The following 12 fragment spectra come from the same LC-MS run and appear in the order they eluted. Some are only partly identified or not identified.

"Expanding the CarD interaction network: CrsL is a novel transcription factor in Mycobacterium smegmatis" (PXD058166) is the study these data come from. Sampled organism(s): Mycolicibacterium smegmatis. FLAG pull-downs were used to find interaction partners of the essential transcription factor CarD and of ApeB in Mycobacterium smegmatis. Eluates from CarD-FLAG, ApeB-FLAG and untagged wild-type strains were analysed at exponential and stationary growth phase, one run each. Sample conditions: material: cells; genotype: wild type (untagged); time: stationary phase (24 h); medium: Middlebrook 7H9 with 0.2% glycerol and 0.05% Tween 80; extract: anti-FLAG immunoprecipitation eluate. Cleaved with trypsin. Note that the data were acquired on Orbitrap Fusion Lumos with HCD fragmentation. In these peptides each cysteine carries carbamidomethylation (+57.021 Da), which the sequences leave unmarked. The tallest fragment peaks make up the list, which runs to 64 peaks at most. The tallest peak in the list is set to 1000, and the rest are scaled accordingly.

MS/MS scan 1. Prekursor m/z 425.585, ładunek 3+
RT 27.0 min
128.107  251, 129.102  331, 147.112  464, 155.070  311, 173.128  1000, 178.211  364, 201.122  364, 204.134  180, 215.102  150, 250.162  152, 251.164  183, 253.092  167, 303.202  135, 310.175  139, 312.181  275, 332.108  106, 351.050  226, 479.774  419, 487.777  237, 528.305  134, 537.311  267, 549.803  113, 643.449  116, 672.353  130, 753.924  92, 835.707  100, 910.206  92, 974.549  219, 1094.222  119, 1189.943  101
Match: VTVDTDLKVVGK picked at isotope +1 (99%)
PTMs: none
Share of listed intensity explained: 53%
Order not shown by the fragments: V1-T2, D4-D6, L7-V9
Marked peaks: {"y1-H2O": 129.102, "y1": 147.112, "a2": 173.128, "b2": 201.122, "y2": 204.134, "int(VD)": 215.102, "y3": 303.202, "int(DTD)": 332.108, "y9^2+": 487.777, "y10-H2O^2+": 528.305, "y10^2+": 537.311, "y6": 643.449, "y9": 974.549}

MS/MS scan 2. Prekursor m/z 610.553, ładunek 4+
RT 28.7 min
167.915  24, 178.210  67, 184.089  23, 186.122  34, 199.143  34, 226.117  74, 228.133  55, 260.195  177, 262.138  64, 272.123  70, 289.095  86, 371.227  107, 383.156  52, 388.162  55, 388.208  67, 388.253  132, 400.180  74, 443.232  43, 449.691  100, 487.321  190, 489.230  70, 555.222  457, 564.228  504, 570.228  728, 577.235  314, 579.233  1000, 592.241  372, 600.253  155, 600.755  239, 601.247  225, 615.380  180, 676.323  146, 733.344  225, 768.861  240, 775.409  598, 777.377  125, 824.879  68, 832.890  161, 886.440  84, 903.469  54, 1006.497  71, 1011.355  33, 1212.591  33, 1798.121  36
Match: N(deam)GVQMAIDKHNAANAQCQVQLK (85%)
PTMs: deamidation on N1
Share of listed intensity explained: 35%
Order not shown by the fragments: N1-V3, M5-A13, L21-K22
Marked peaks: {"y2": 260.195, "b3": 272.123, "y3-NH3": 371.227, "b4-NH3": 383.156, "int(CQV)": 388.162, "y6^2+": 388.208, "y3": 388.253, "b4": 400.180, "y4": 487.321, "b14^3+": 489.230, "y5": 615.380, "b13^2+": 676.323, "b14^2+": 733.344, "b15^2+": 768.861, "y6": 775.409, "b16^2+": 832.890, "y7-NH3": 886.440, "y7": 903.469}

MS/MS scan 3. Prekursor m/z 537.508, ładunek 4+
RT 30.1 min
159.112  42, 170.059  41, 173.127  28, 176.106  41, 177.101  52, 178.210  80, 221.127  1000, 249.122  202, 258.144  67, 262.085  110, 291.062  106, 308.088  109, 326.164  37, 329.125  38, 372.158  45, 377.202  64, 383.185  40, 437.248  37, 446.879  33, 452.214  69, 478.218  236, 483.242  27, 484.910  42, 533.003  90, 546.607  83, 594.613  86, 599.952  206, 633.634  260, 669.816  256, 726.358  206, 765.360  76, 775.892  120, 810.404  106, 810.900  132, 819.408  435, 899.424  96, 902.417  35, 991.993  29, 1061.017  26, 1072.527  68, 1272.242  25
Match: TFTCSVLHEGLHNHHTEK (99%)
PTMs: only the fixed ones
Share of listed intensity explained: 77%
Order not shown by the fragments: T1-F2, H8-E9, G10-L11, T16-K18
Marked peaks: {"a2": 221.127, "b2": 249.122, "y2-H2O": 258.144, "int(TC)": 262.085, "y5^2+": 326.164, "y3": 377.202, "y6^2+": 383.185, "int(SVLH)": 437.248, "y11^3+": 446.879, "p-H2O^4+": 533.003, "y14^3+": 546.607, "y15^3+": 599.952, "y16^3+": 633.634, "y11^2+": 669.816, "y12^2+": 726.358, "y6": 765.360, "y13^2+": 775.892, "y14-H2O^2+": 810.404, "y14-NH3^2+": 810.900, "y14^2+": 819.408, "y15^2+": 899.424, "y7": 902.417, "y9": 1072.527}

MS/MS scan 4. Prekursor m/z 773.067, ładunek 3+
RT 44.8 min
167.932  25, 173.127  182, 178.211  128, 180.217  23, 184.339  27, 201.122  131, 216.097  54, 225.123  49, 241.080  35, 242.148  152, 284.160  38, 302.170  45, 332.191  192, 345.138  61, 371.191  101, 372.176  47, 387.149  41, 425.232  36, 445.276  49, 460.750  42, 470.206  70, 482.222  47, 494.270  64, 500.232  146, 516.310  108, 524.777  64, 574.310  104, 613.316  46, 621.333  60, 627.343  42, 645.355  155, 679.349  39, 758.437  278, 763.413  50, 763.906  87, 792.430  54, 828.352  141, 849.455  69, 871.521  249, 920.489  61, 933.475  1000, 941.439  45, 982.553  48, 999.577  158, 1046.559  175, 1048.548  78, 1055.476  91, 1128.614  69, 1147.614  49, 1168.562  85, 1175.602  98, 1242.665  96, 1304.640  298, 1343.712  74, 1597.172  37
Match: SVVHAANLGAQVINISEAACYK picked at isotope +2 (99%)
PTMs: only the fixed ones
Share of listed intensity explained: 19%
Order not shown by the fragments: S1-A5, A6-N7, S16-A19, C20-K22
Marked peaks: {"b9^2+": 425.232, "b10^2+": 460.750, "y3": 470.206, "b5": 494.270, "b11^2+": 524.777, "b12^2+": 574.310, "b7": 679.349, "b8": 792.430, "y7": 828.352, "b9": 849.455, "b10": 920.489, "y8": 941.439, "b11": 1048.548, "y9": 1055.476, "b12": 1147.614, "y10": 1168.562}

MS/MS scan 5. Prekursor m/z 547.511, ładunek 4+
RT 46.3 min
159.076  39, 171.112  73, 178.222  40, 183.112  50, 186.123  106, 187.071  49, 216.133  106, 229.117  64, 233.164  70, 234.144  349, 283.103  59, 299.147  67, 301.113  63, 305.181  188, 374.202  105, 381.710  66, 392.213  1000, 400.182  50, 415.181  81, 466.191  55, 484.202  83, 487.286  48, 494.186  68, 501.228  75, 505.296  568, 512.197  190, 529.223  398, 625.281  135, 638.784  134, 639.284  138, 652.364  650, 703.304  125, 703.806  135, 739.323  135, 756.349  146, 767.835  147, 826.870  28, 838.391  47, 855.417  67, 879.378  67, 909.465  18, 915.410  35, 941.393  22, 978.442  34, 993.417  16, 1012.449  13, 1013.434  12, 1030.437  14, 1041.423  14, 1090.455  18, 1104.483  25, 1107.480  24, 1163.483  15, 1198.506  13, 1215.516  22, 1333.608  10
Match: LGEDNINVVEGNEQFISASK + an aluminium ion in place of three protons (+23.958 Da) (site open) (90%)
Marked peaks: {"int(SA)": 159.076, "b2": 171.112, "int(GE)": 187.071, "y2-H2O": 216.133, "y2": 234.144, "int(GNE-H2O)": 283.103, "int(GNE)": 301.113, "y3": 305.181, "y4-H2O": 374.202, "y7-H2O^2+": 381.710, "y4": 392.213, "b4": 415.181, "y5-H2O": 487.286, "a5": 501.228, "y5": 505.296, "b5-NH3": 512.197, "b5": 529.223, "b6-NH3": 625.281, "y6": 652.364, "b7-NH3": 739.323, "b7": 756.349, "b8-NH3": 838.391, "b8": 855.417, "y8": 909.465, "b10-NH3": 1090.455, "b10": 1107.480, "y11-H2O": 1215.516}

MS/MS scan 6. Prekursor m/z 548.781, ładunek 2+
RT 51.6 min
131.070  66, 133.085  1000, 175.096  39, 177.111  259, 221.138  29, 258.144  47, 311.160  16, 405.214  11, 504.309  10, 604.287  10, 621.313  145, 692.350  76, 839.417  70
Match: SGLFAPYWR (90%)
PTMs: none
Share of listed intensity explained: 21%
Order not shown by the fragments: S1-L3, P6-R9
Marked peaks: {"b3": 258.144, "y4^2+": 311.160, "b4": 405.214, "y4-NH3": 604.287, "y4": 621.313, "y5": 692.350, "y6": 839.417}

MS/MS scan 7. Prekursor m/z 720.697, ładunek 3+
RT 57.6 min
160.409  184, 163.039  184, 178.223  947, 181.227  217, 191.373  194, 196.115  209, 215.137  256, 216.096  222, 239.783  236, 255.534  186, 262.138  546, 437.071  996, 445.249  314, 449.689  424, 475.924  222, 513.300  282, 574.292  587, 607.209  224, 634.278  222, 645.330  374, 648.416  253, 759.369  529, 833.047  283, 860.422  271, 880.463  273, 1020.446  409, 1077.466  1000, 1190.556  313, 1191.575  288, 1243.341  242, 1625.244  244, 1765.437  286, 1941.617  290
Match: EIDVLSQIALGCTNAEAAQR picked at isotope +1 (90%)
PTMs: only the fixed ones
Share of listed intensity explained: 37%
Order not shown by the fragments: E1-A9, A17-R20
Marked peaks: {"a2": 215.137, "y4": 445.249, "y5": 574.292, "y6": 645.330, "y7": 759.369, "y8": 860.422, "b8-H2O": 880.463, "y9": 1020.446, "y10": 1077.466, "y11": 1190.556}

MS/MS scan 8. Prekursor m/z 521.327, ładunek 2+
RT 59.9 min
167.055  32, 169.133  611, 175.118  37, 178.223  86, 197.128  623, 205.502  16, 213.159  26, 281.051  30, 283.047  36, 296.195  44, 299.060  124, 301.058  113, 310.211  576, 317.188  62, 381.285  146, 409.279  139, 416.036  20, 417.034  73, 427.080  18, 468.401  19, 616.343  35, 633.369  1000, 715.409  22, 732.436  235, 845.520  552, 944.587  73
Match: PVLVPVVYR (99%)
PTMs: none
Share of listed intensity explained: 88%
Order not shown by the fragments: P5-Y8
Marked peaks: {"a2": 169.133, "y1": 175.118, "b2": 197.128, "int(VL)": 213.159, "int(VPV)": 296.195, "b3": 310.211, "y5^2+": 317.188, "a4": 381.285, "b4": 409.279, "y5-NH3": 616.343, "y5": 633.369, "y6-NH3": 715.409, "y6": 732.436, "y7": 845.520, "y8": 944.587}

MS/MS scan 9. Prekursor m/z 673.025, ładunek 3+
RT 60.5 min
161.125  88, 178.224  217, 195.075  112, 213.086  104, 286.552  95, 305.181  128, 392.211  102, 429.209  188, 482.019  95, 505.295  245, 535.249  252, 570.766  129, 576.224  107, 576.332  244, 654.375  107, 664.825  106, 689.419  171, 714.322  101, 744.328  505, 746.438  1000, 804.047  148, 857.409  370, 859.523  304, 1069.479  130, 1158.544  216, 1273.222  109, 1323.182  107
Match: HIYTN(deam)GGIETALGLALSASK (80%)
Marked peaks: {"y3": 305.181, "y4": 392.211, "b8^2+": 429.209, "y5": 505.295, "b10-H2O^2+": 535.249, "b11-H2O^2+": 570.766, "y6": 576.332, "b13^2+": 664.825, "y7": 689.419, "b7": 744.328, "y8": 746.438, "b8": 857.409, "y9": 859.523, "b11": 1158.544}

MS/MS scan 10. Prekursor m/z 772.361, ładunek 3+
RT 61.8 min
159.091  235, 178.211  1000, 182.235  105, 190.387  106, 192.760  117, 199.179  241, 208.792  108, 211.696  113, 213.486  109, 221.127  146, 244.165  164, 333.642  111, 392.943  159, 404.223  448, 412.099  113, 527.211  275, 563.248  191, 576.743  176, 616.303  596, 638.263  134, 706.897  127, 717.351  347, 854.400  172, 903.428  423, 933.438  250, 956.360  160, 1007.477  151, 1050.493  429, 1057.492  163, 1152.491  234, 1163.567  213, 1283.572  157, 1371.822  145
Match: NSTFSAPDNPVIFWTPDTGAR with a sodium ion in place of a proton (+21.982 Da); the site is not settled (90%)
Marked peaks: {"W immonium": 159.091, "y4": 404.223, "y6": 616.303, "y7": 717.351, "y15^2+": 854.400, "y8": 903.428, "y17^2+": 933.438, "b9": 956.360, "y9": 1050.493, "y19^2+": 1057.492, "b11": 1152.491, "y10": 1163.567}

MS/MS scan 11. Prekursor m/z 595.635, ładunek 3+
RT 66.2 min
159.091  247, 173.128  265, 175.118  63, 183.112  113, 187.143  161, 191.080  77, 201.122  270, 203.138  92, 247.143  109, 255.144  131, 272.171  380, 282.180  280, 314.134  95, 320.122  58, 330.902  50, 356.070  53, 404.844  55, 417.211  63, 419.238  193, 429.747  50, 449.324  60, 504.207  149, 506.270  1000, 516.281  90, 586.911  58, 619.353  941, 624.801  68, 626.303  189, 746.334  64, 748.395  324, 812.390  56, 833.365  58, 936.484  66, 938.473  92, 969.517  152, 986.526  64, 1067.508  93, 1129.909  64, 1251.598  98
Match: VTVFSPSEW(kyn)ELSFPR (90%)
PTMs: oxidation to kynurenine on W9
Share of listed intensity explained: 81%
Order not shown by the fragments: V1-T2, V3-S5, P6-S7
Marked peaks: {"W immonium": 159.091, "a2": 173.128, "y1": 175.118, "b2-H2O": 183.112, "b2": 201.122, "int(VF)": 247.143, "y2-NH3": 255.144, "y2": 272.171, "b3-H2O": 282.180, "int(PSE)": 314.134, "int(EW(kyn))": 320.122, "y3": 419.238, "int(PSEW(kyn))": 504.207, "y4": 506.270, "b5-H2O": 516.281, "y5": 619.353, "y10^2+": 626.303, "int(PSEW(kyn)EL)": 746.334, "y6": 748.395, "y7": 938.473, "y8": 1067.508, "y10": 1251.598}

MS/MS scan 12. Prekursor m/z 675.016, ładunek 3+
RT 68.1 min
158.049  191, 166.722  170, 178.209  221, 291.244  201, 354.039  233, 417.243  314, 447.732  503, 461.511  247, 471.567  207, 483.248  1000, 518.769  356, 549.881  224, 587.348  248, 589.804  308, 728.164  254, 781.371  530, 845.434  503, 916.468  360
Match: PTAAPVDEIAAAAEEVAAQAK (90%)
PTMs: none
Share of listed intensity explained: 32%
Order not shown by the fragments: P1-E8, I9-A12, V16-A17, A18-K21
Marked peaks: {"y4": 417.243, "y6": 587.348, "b8": 781.371, "y8": 845.434, "y9": 916.468}